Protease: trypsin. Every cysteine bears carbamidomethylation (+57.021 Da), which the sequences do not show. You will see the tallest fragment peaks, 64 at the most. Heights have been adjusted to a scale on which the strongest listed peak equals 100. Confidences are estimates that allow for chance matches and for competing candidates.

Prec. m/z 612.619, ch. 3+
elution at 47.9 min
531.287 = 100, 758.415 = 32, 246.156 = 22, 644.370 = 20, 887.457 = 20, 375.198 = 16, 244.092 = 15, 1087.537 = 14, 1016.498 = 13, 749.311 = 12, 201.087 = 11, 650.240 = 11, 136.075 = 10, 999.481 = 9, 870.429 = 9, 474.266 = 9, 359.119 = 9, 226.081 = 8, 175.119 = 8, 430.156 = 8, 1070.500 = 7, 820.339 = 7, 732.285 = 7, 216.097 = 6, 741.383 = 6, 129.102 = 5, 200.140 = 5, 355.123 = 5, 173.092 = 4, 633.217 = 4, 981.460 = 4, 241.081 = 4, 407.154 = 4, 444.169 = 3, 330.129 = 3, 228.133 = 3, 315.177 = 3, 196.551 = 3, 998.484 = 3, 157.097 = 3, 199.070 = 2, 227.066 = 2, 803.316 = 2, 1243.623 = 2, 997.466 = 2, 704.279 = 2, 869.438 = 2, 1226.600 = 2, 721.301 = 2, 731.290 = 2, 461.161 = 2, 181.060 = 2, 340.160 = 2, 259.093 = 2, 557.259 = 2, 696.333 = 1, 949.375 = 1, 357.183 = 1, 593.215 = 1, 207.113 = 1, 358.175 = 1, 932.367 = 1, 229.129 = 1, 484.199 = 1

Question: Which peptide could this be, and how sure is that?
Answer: NEDAYGVAEENLGVEAR, 0.99

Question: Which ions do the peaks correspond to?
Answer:
m/z 175.119: y1
m/z 246.156: y2
m/z 375.198: y3
m/z 474.266: y4
m/z 531.287: y5
m/z 644.370: y6
m/z 758.415: y7
m/z 887.457: y8
m/z 1016.498: y9
m/z 1087.537: y10
m/z 1243.623: y12
m/z 244.092: b2
m/z 359.119: b3
m/z 430.156: b4
m/z 593.215: b5
m/z 650.240: b6
m/z 749.311: b7
m/z 820.339: b8
m/z 229.129: y2-17
m/z 357.183: y3-18
m/z 358.175: y3-17
m/z 741.383: y7-17
m/z 869.438: y8-18
m/z 870.429: y8-17
m/z 998.484: y9-18
m/z 999.481: y9-17
m/z 1070.500: y10-17
m/z 1226.600: y12-17
m/z 226.081: b2-18
m/z 227.066: b2-17
m/z 633.217: b6-17
m/z 732.285: b7-17
m/z 803.316: b8-17
m/z 932.367: b9-17
m/z 216.097: a2
m/z 129.102: internal GV-28
m/z 157.097: internal GV
m/z 173.092: internal AE-28
m/z 200.140: internal NL-28
m/z 201.087: internal AE
m/z 228.133: internal NL
m/z 241.081: internal EE-18
m/z 259.093: internal EE
m/z 330.129: internal AEE
m/z 407.154: internal DAYG
m/z 444.169: internal AEEN
m/z 136.075: immonium Y

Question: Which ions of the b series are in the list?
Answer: b2, b3, b4, b5, b6, b7 and b8.

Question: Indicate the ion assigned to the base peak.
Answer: m/z 531.287 = y5; the last 5 residues (GVEAR), charge 1+.

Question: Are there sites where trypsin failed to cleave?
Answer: None present.